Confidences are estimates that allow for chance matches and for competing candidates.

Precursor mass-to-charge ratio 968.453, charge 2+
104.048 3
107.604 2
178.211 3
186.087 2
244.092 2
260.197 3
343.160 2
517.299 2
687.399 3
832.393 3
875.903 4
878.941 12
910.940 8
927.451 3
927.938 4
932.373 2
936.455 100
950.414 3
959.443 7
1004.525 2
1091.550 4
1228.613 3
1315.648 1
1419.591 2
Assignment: NASSSSSSHSSTEGLQELK, probability 99%
PTMs: none; Theoretical neutral mass: 1934.8817 Da; Intensity explained: 21%; Backbone bonds with an ion: 9 of 18; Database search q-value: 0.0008; Order not fixed by the main ion series: N1-A2, S11-E13, G14-L15, Q16-E17, L18-K19
Peak assignments: 186.087 = b_2 | 260.197 = y_2 | 517.299 = y_4 | 687.399 = y_6 | 832.393 = y_16^2+ | 875.903 = y_17^2+ | 932.373 = b_10 | 959.443 = precursor-H2O^2+ | 1004.525 = y_9 | 1091.550 = y_10 | 1228.613 = y_11 | 1315.648 = y_12 | 1419.591 = b_15

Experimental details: Recorded for this sample: run type: standard; material: synthetic tryptic peptide pool. Instrument: Orbitrap Fusion ETD, HCD. No biological sample was used; the peptides were synthesised.